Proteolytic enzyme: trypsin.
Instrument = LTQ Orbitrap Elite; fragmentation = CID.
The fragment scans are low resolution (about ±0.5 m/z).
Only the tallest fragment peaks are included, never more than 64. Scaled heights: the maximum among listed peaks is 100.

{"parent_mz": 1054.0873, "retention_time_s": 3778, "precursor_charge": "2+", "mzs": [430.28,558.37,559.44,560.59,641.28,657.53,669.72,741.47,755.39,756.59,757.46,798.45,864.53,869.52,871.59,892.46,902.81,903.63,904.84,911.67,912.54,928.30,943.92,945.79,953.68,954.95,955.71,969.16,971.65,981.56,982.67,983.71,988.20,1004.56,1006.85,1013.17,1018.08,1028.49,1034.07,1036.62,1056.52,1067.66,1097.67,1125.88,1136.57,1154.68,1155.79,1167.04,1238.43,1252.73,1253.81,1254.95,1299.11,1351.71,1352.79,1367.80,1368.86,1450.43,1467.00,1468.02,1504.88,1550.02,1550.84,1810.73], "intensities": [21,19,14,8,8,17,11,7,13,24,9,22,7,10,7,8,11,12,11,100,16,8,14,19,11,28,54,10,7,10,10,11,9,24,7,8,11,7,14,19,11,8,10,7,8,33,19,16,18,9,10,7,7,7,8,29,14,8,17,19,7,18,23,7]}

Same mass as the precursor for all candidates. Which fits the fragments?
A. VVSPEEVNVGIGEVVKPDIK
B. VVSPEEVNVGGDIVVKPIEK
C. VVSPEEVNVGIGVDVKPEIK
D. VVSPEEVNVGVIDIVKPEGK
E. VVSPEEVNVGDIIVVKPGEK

Answer: E
Matched b and y ions stand at 11 for A, 12 for B, 11 for C, 16 for D and 22 for E.

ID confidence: 0.99
Interpreted peaks:
  911.67 y17 2+
  1154.68 y11
  1367.80 y13
  1004.56 y19 2+
  756.59 y7
  798.45 y15 2+
  430.28 y4
  1468.02 y14 isotope
  558.37 y5
  1155.79 y11 isotope
  1550.02 b15
  1238.43 b12
  657.53 y6
  1467.00 y14
  1368.86 y13 isotope
  953.68 b9
  1253.81 y12
  869.52 y8
  1097.67 y10
  757.46 y7 isotope
  1136.57 y11-H2O
  641.28 b6
  1254.95 y12 isotope
  1351.71 b13